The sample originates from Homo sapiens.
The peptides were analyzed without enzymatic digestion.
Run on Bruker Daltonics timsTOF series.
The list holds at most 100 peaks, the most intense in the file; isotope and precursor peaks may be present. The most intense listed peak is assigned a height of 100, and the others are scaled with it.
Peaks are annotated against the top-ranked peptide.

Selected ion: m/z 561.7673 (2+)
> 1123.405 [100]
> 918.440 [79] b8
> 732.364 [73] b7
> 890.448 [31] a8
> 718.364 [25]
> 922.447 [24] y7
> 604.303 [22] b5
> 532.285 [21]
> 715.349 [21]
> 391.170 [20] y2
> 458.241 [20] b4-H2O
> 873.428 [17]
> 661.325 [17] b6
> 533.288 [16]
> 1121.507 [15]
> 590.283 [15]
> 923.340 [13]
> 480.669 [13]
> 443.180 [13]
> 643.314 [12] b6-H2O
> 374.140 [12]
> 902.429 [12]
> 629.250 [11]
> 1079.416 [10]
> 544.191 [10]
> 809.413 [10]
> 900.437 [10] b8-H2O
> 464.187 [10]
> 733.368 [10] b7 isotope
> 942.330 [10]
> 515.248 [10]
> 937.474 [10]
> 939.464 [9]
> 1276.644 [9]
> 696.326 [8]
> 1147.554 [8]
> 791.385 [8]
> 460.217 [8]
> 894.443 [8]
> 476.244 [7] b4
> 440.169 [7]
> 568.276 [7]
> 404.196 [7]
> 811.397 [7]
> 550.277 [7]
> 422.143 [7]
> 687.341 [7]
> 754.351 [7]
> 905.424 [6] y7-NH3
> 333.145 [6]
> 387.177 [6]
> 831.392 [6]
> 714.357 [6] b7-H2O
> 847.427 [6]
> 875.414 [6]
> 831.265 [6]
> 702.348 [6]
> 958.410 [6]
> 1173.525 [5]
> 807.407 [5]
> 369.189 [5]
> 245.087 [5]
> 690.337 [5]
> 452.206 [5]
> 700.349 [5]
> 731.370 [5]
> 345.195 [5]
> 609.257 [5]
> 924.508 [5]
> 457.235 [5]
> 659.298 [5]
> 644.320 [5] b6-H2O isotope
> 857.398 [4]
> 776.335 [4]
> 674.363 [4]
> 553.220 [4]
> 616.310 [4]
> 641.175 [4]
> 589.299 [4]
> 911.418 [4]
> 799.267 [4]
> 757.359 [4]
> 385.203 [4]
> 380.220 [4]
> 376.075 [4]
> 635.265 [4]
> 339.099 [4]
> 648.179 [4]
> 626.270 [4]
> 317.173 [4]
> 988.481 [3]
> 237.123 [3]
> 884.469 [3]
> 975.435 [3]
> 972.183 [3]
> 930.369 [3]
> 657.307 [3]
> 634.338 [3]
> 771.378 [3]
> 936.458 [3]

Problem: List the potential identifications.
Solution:
#1 AEKFQGAWW, probability 0.99

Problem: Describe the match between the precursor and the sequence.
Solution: The deviation from the calculated m/z of 561.7720 is -8.4 ppm.